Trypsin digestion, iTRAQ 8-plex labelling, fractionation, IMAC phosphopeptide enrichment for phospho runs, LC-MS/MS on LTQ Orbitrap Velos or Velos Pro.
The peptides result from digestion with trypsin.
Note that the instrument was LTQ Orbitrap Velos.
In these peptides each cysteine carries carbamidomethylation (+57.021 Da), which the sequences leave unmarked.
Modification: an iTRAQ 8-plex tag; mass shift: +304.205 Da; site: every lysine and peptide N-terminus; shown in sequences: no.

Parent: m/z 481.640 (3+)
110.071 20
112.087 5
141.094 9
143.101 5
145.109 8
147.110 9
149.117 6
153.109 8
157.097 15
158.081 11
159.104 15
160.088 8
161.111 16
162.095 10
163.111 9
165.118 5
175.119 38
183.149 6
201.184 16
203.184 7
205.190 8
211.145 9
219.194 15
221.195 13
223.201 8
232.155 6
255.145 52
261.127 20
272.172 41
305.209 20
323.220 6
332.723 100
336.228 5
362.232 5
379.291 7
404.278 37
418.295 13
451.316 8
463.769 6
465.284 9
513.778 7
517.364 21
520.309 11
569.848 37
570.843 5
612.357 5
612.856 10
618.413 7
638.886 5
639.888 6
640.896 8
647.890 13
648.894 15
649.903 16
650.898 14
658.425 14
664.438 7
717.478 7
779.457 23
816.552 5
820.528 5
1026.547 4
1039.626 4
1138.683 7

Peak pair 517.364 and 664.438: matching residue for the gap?
The distance between the peaks is 147.074, which fits the residue mass of phenylalanine (F), 147.068.

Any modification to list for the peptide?
No modifications to list.

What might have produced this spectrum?
1. VLFDGKR (fairly confident, 90%)

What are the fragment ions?
imm. R-NH3 at 112.087, y1 at 175.119, tag ion at 305.209, y3++ at 332.723, b1 at 404.278, y5++ at 463.769, b2 at 517.364, y6++ at 520.309, b3 at 664.438, b4 at 779.457, y6 at 1039.626

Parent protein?
Ubiquitin-like domain-containing protein (PTTT1_LOCUS14930, A0A8J9TIK0), residues 53 to 59.